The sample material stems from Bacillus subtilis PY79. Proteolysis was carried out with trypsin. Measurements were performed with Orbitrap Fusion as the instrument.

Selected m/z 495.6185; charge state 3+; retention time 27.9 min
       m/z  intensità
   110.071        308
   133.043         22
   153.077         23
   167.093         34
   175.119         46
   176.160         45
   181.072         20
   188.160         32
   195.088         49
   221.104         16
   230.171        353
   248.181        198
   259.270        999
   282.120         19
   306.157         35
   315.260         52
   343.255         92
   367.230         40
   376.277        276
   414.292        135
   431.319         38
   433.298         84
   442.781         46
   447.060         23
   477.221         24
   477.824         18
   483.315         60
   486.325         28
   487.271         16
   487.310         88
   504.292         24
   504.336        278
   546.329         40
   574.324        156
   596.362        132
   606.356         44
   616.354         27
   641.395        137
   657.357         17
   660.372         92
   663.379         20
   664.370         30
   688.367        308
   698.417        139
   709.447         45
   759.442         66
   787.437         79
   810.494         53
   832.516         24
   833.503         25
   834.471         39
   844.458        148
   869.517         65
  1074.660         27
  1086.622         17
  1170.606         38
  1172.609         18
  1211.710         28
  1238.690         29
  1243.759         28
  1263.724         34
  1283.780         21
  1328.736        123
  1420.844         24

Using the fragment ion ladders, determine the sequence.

The precursor ion (m/z 495.6185, charge 3+) has a neutral mass of 1483.834 Da.

Beginning at water plus a proton (19.018), read the y ions from the C-terminus:
y1 376.277: +357.259 = K(+229.16)
y2 504.336: +128.059 = Q
y3 641.395: +137.059 = H
y4 698.417: +57.022 = G
Last y ion to whole peptide (MH+): 786.42 = unidentified residues

Series: b; read from: N-terminus; start: a proton (1.007):
b1 343.255: +342.248 = L/I with the terminal +229.16
b2 414.292: +71.037 = A
b3 574.324: +160.032 = C(+57.02)
b4 688.367: +114.043 = N
b5 787.437: +99.070 = V
b6 844.458: +57.021 = G
The last b ion falls 622.37 short of MH+ minus water, which corresponds to unidentified residues

The match is the peptide [+229.1629]-LAC[+57.0215]NVGHQK[+229.1629]. Its calculated mass is 1483.834 Da. The mass differences alone cannot distinguish L from I.

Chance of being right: 99%
Matched peaks: 110.07: immonium H; 133.04: immonium C(cam); 230.17: intact tag; 315.26: a1; 343.26: b1; 376.28: y1; 414.29: b2; 486.33: y2-H2O; 487.31: y2-NH3; 504.34: y2; 546.33: a3; 574.32: b3; 641.40: y3; 660.37: a4; 688.37: b4; 698.42: y4; 759.44: a5; 787.44: b5; 844.46: b6